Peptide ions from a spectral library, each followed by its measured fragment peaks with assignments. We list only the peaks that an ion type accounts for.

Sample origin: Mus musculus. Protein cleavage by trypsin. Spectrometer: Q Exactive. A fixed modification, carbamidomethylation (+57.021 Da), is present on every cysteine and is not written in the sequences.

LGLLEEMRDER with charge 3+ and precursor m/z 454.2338
143.117	10	a2
171.111	10	b2
175.119	41	y1
304.159	79	y2
353.664	12	y5^2
418.193	19	y6^2
482.712	21	y7^2
539.249	29	y8^2
1247.601	100	y10
ID confidence: very strong